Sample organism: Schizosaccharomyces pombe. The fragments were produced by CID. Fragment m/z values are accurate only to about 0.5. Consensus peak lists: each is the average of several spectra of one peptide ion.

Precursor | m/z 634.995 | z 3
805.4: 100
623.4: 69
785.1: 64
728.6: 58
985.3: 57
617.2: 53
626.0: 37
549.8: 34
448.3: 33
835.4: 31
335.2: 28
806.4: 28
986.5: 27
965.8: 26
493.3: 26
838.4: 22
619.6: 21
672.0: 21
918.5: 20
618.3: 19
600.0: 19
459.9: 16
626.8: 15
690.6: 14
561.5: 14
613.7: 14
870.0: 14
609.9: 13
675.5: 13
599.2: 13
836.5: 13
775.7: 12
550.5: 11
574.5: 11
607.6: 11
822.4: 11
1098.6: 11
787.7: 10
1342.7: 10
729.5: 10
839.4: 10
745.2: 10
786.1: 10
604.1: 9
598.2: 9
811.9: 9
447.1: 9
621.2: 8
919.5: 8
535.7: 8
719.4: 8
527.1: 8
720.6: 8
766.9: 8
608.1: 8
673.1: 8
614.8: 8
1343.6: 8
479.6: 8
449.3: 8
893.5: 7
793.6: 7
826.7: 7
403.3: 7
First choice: APLPEESNFIDELITSK - 0.99
Bond coverage: 9 of 16
Protein's organism: Schizosaccharomyces pombe
Stretches of unproven order: A1-L3, P4-N8, S16-K17
Fragment annotation: 335.2 [y3] | 403.3 [y7 2+] | 448.3 [y4] | 449.3 [y4 13C] | 459.9 [y8 2+] | 493.3 [b9 2+] | 549.8 [b10 2+] | 561.5 [y5] | 607.6 [b11 2+] | 672.0 [b12 2+] | 719.4 [b13-H2O 2+] | 728.6 [b13 2+] | 785.1 [b14 2+] | 805.4 [y7] | 806.4 [y7 13C] | 811.9 [y14 2+] | 826.7 [b15-H2O 2+] | 835.4 [b15 2+] | 838.4 [b8] | 839.4 [b8 13C] | 870.0 [b16-H2O 2+] | 918.5 [y8] | 919.5 [y8 13C] | 1098.6 [b10] | 1342.7 [b12] | 1343.6 [b12 13C]